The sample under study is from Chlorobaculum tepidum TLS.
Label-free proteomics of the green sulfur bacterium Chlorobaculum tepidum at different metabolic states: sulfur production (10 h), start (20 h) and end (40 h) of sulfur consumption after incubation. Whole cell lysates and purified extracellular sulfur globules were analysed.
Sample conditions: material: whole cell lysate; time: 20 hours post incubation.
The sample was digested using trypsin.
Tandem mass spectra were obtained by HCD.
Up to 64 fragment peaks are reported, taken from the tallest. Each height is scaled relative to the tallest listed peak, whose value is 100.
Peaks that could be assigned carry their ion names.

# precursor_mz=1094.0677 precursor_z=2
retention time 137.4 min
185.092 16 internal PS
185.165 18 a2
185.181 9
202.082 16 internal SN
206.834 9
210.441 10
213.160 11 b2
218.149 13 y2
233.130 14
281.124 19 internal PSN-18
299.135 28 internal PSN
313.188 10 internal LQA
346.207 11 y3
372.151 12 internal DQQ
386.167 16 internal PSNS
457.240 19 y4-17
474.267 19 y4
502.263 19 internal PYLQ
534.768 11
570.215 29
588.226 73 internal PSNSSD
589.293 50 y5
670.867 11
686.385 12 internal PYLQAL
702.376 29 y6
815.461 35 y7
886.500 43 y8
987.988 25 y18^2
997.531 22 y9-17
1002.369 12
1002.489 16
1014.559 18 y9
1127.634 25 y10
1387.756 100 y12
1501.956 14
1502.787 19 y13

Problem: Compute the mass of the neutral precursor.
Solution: 2186.121 Da, i.e. (m/z − 1.00728) × 2.

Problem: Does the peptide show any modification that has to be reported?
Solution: Nope.

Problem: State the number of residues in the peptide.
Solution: The peptide is 20 residues long.

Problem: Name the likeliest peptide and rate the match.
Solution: VLPSNSSDPYLQALIDQQAK - very high

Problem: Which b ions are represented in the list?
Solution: b2.

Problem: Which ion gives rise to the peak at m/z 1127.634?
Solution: That peak, m/z 1127.634, is y10: the last 10 residues (LQALIDQQAK), charge 1+.